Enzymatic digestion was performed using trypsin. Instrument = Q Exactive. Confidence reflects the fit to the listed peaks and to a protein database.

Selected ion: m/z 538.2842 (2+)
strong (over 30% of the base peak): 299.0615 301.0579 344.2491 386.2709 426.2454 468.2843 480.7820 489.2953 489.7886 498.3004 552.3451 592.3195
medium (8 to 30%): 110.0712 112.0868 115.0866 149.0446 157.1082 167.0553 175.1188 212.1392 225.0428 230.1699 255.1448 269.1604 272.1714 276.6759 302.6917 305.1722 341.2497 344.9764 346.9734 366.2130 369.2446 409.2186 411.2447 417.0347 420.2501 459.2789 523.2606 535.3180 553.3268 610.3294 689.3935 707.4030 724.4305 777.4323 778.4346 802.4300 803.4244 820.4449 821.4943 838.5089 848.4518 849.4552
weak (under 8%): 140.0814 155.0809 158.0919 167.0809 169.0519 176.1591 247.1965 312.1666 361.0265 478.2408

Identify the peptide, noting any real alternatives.
1) [TMT6plex]-RPS[Phospho]PGPR | high, 99%

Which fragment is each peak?
y1 at 175.1188 | y2 at 272.1714 | y4 at 426.2454 | b1 at 386.2709 | y1-H2O at 157.1082 | y1-NH3 at 158.0919 | y2-NH3 at 255.1448 | y3-NH3 at 312.1666 | y4-NH3 at 409.2186 | y6-H3PO4 at 592.3195 | b3-H3PO4 at 552.3451 | precursor-H3PO4^2 at 489.2953 | Imm-R-NH3 at 112.0868 | whole tag at 230.1699

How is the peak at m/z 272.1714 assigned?
At m/z 272.1714 the ion is y2, which denotes the last 2 residues (PR), charge 1+.

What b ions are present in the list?
b1.

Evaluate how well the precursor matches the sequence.
The calculated m/z equals 538.2842; accordingly, the error equals 0.0 ppm.